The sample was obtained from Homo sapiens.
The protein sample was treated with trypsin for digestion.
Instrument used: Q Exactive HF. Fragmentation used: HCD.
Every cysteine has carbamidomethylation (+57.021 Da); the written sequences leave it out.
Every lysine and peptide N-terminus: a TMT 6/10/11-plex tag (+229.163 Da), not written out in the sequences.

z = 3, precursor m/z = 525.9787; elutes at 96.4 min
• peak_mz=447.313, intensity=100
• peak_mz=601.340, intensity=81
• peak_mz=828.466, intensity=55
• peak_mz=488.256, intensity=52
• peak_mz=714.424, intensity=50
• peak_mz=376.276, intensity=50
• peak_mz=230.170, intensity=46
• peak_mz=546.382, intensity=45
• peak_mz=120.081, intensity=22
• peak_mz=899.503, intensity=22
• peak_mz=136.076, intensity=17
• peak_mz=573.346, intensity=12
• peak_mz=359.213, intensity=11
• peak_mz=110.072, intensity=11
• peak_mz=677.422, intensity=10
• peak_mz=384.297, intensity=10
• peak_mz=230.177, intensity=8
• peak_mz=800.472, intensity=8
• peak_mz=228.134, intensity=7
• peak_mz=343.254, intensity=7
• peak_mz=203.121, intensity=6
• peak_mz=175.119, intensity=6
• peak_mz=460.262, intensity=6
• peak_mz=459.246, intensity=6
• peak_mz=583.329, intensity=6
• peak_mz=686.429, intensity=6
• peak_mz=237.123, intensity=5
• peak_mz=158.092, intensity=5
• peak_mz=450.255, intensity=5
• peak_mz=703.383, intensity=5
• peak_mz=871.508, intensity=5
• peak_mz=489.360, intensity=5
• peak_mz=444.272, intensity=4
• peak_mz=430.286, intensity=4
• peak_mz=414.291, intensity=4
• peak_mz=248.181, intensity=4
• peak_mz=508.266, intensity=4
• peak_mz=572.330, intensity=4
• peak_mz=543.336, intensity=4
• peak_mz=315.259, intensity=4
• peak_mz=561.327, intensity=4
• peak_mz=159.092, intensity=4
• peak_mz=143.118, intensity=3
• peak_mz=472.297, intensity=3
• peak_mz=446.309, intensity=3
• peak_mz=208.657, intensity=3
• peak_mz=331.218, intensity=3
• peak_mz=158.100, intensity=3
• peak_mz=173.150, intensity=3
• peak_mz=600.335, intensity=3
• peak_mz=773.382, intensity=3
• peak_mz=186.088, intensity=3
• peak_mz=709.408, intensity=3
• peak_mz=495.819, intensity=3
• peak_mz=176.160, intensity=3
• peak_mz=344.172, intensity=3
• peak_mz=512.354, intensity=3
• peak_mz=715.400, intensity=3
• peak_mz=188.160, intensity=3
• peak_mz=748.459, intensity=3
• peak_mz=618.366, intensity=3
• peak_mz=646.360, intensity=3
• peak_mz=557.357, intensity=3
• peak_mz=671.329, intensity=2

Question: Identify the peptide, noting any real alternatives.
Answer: EELLNAMVAK
Reliability: high, 99%

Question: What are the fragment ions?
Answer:
447.313: y2
601.340: b3
828.466: b5
488.256: b2
714.424: b4
376.276: y1
230.170: whole tag
546.382: y3
899.503: b6
573.346: a3
359.213: b1
677.422: y4
800.472: a5
228.134: internal LN
460.262: a2
583.329: b3-H2O
686.429: a4
158.092: internal NA-CO
871.508: a6
430.286: y2-NH3
331.218: a1
186.088: internal NA
748.459: y5